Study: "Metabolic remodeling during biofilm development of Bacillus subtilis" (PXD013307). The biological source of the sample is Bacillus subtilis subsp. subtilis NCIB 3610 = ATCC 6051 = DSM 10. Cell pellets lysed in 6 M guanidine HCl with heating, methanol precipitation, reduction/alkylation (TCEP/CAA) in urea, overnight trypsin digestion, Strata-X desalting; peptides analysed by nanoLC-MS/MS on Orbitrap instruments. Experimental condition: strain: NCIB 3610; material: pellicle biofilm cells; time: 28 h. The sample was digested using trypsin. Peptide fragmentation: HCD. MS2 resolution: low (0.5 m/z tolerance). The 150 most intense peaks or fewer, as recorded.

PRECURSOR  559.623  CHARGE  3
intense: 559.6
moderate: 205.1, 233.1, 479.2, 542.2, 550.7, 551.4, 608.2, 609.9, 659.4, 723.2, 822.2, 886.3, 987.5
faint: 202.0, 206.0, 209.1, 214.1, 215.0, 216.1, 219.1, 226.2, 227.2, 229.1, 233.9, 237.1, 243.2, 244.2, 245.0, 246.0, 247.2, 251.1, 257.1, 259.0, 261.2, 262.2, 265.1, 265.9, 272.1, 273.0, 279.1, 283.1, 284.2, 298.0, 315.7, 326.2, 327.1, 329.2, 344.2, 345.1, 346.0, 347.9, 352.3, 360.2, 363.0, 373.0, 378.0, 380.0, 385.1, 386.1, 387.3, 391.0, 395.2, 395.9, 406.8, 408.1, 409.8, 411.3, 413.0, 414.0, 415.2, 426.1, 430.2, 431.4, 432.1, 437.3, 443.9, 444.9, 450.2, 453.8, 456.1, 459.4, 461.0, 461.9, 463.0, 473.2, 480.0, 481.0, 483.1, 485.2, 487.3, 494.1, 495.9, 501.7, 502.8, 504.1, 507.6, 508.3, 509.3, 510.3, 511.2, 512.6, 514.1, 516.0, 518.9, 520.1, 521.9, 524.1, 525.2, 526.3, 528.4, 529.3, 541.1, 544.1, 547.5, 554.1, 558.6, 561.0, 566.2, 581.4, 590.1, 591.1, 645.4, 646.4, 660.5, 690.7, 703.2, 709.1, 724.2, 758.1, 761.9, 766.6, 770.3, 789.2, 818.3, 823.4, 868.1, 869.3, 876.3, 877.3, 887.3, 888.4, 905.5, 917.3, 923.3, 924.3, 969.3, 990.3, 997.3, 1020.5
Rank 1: HC(cam)GVHK(but)VGTDGVVNK
Estimated confidence: about even, 40%
Also possible: -
Observed mass: 1675.847 Da
Annotated peaks: y2-NH3 at 244.2; y2 at 261.2; b2 at 298.0; y4 at 459.4; b11 2+ at 609.9; b12 2+ at 659.4